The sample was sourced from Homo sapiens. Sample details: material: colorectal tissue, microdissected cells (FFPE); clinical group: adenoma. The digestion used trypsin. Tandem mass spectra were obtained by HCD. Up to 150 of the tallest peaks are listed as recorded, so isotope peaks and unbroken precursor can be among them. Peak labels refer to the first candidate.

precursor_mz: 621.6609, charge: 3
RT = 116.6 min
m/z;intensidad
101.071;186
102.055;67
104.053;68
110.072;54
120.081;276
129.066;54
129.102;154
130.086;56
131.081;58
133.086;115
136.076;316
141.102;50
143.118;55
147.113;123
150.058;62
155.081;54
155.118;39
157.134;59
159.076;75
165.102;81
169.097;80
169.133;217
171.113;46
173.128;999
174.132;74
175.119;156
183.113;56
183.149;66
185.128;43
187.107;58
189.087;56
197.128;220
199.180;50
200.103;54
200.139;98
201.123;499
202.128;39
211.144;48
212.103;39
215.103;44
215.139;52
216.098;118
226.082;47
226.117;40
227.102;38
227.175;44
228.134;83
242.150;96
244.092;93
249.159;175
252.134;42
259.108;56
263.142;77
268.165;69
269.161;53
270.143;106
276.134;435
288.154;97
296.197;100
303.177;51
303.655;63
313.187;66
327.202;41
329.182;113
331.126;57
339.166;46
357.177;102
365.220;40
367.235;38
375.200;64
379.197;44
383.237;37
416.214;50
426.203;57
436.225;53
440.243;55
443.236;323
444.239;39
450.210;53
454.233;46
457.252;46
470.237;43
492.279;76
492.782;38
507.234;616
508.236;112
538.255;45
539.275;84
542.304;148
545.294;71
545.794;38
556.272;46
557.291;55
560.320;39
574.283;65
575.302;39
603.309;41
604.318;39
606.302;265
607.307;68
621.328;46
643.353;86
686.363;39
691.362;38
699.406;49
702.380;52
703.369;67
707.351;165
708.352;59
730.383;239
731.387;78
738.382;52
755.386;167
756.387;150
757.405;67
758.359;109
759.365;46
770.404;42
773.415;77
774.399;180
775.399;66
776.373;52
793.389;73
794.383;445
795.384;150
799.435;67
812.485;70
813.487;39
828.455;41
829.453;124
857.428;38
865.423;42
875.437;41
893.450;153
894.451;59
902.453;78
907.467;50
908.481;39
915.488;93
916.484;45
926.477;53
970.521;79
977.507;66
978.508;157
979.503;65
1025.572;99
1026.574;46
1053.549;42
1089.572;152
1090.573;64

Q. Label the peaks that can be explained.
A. 175.119: y1; 303.177: y2; 450.210: y3; 507.234: y4; 606.302: y5; 303.655: y5++; 707.351: y6; 794.383: y7; 893.450: y8; 1089.572: y10; 545.294: y10++; 201.123: b2; 288.154: b3; 575.302: b6; 774.399: b8; 970.521: b10; 443.236: y4-CH4SO; 542.304: y5-CH4SO; 643.353: y6-CH4SO; 730.383: y7-CH4SO; 776.373: y7-H2O; 829.453: y8-CH4SO; 875.437: y8-H2O; 1025.572: y10-CH4SO; 183.113: b2-H2O; 270.143: b3-H2O; 357.177: b4-H2O; 557.291: b6-H2O; 173.128: a2; 268.165: internal-APV; 296.197: internal-PVV; 313.187: internal-LQA; 329.182: internal-SLQ; 367.235: internal-APVV; 416.214: internal-SSLQ; 101.071: imm. Q; 104.053: imm. M; 174.132: a2 iso1; 202.128: b2 iso1; 444.239: y4-CH4SO iso1; 508.236: y4 iso1; 545.794: y10++ iso1; 607.307: y5 iso1; 708.352: y6 iso1; 731.387: y7-CH4SO iso1; 775.399: b8 iso1; 795.384: y7 iso1; 894.451: y8 iso1; 1026.574: y10-CH4SO iso1; 1090.573: y10 iso1

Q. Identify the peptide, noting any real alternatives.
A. SLSSSLQAPVVSTVGM(+15.99)QR (0.99)

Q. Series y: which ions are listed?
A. y1, y2, y3, y4, y5, y6, y7, y8 and y10.

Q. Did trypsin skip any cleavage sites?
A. Missed cleavages: none.

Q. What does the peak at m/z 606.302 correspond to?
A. That peak, m/z 606.302, is y5: the last 5 residues (VGMQR), charge 1+.